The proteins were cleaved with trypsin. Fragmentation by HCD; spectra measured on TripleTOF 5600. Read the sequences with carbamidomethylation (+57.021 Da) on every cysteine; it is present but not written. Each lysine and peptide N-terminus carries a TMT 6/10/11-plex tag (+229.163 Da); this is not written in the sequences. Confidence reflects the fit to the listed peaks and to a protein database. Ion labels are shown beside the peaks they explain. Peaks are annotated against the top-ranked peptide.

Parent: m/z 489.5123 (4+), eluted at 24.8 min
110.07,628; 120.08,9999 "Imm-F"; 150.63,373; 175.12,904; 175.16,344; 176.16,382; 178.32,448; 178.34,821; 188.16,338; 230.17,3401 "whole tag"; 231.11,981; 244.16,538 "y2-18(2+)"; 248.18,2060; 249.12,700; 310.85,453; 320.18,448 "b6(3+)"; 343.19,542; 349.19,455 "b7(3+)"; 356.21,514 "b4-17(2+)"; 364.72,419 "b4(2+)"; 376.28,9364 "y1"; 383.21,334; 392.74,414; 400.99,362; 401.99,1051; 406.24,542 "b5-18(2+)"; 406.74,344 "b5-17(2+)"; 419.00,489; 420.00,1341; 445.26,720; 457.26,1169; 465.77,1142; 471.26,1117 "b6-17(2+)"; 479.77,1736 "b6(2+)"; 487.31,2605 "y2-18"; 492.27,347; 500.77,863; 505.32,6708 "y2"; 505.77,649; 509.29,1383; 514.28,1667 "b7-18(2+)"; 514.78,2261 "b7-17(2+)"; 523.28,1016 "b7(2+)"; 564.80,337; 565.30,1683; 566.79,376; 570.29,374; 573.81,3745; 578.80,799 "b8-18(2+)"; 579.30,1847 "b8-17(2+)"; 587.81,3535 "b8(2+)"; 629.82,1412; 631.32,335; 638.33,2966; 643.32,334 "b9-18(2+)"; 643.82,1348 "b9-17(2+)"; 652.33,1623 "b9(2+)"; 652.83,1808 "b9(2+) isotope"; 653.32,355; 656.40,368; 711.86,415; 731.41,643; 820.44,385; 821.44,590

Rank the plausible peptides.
{"RRGETESEEFEK": 0.99}

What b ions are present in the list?
b4, b6, b7, b8 and b9.